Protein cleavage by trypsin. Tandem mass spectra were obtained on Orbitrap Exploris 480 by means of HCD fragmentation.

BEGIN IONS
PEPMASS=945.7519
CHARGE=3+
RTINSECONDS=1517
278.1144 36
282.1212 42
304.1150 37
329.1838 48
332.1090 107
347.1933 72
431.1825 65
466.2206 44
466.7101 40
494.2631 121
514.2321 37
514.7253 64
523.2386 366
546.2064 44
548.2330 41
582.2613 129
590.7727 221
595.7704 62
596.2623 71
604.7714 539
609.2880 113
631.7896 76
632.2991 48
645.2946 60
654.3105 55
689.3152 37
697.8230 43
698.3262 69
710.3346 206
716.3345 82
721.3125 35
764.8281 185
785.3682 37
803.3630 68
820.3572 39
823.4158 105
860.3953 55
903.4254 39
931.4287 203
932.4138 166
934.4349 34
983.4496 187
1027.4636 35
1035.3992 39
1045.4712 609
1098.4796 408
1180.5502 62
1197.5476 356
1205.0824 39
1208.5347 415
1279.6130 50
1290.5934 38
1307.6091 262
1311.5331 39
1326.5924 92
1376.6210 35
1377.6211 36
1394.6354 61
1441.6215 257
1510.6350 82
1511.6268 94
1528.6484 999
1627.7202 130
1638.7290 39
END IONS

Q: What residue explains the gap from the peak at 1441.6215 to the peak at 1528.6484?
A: A difference of 87.0269 is observed; it matches serine (S), residue mass 87.0320.

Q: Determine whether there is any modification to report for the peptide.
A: Yes. Modification(s): deamidation on N15 and carbamidomethylation on C19.

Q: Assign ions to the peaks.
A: internal NY = 278.1144 | internal GHS = 282.1212 | y3-18 = 329.1838 | internal SN(deam)E = 332.1090 | y3 = 347.1933 | b10^2 = 466.2206 | y4 = 494.2631 | b11-18^2 = 514.2321 | b11-17^2 = 514.7253 | b11^2 = 523.2386 | b12-18^2 = 595.7704 | b12-17^2 = 596.2623 | b12^2 = 604.7714 | y5 = 609.2880 | b6 = 645.2946 | b13^2 = 654.3105 | b14-17^2 = 689.3152 | b14^2 = 697.8230 | b7-18 = 698.3262 | y6 = 710.3346 | b7 = 716.3345 | y12^2 = 721.3125 | y13^2 = 764.8281 | b8 = 803.3630 | y7 = 823.4158 | b9 = 860.3953 | b10 = 931.4287 | y8 = 983.4496 | b11-18 = 1027.4636 | b11 = 1045.4712 | y9 = 1098.4796 | y10 = 1197.5476 | b12 = 1208.5347 | a13 = 1279.6130 | b13 = 1307.6091 | y11 = 1326.5924 | b14-18 = 1376.6210 | b14-17 = 1377.6211 | b14 = 1394.6354 | y12 = 1441.6215 | y13-18 = 1510.6350 | y13-17 = 1511.6268 | y13 = 1528.6484 | y14 = 1627.7202

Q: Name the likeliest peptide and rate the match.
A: LYGHSSASGANYVSN(deam)EVDC(cam)LTDFEAK 99%

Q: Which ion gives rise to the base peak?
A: For m/z 1528.6484, the assignment is y13: the last 13 residues (SNEVDCLTDFEAK), charge 1+.

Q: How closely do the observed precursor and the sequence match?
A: -0.1 ppm, based on a calculated m/z of 945.7520.

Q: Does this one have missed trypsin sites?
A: No missed cleavages.

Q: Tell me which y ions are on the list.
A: y3, y4, y5, y6, y7, y8, y9, y10, y11, y12, y13 and y14.